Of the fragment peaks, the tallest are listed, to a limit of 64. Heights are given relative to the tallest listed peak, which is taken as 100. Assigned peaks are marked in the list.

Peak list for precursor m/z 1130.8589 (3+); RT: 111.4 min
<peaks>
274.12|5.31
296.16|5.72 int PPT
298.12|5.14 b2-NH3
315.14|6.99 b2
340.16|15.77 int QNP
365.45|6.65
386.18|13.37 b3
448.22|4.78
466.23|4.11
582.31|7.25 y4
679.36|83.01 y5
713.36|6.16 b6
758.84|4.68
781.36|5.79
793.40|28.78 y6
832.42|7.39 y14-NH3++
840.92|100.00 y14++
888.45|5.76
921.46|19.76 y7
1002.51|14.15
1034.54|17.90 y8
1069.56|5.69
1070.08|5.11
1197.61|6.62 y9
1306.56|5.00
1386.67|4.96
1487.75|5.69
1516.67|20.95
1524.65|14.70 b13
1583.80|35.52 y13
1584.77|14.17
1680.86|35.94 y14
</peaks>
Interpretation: WQAVEVTDSETYDWPPTSTYIQNPPYFR
Posterior probability: 0.90
Close rivals: none in contention
Modified residues: none | Chemical formula: C157H216N36O49 | Monoisotopic mass: 3389.5517 Da | Share of listed intensity explained: 78% | Bonds covered: 12 of 27 | Organism: Paracoccus denitrificans

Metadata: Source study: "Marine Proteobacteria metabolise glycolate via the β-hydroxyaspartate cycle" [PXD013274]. The sample was taken from Paracoccus denitrificans PD1222. Conditions of this sample: strain: PD1222; material: cells; time: mid-exponential phase; extract: SDS lysate, tryptic peptides (SP3). The proteins underwent trypsin digestion. Mass spectrometer: Q Exactive.